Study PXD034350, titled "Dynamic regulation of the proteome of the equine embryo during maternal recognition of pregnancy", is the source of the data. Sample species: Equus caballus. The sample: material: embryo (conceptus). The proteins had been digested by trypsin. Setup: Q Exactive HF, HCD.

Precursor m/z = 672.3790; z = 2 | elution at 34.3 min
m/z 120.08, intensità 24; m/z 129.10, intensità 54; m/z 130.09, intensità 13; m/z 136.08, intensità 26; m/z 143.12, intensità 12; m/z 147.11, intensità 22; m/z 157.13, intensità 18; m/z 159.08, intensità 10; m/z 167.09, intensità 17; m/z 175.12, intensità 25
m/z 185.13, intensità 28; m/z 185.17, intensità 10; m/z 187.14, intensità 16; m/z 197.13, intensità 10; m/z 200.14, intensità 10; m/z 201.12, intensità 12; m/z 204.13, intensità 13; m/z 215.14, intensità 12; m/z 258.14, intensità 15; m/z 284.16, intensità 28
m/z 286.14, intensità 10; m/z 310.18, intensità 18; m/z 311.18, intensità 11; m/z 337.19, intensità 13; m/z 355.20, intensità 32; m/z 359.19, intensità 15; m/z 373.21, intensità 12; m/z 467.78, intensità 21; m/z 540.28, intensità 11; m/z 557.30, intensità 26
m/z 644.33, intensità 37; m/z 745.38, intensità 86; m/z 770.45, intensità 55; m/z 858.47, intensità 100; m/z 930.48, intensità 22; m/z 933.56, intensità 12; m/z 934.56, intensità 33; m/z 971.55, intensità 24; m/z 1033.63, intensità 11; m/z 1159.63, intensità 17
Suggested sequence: IASTILTSPD(cam)LR (fair, 70%)
Annotated peaks: 157.13 a2, 159.08 internal AS, 175.12 y1, 185.13 b2, 187.14 internal TI-CO, 197.13 internal TI-H2O, 215.14 internal TI, 258.14 internal D(cam)L-CO, 286.14 internal D(cam)L, 355.20 b4-H2O, 373.21 b4, 540.28 y4-NH3, 557.30 y4, 644.33 y5, 745.38 y6, 858.47 y7, 971.55 y8, 1159.63 y10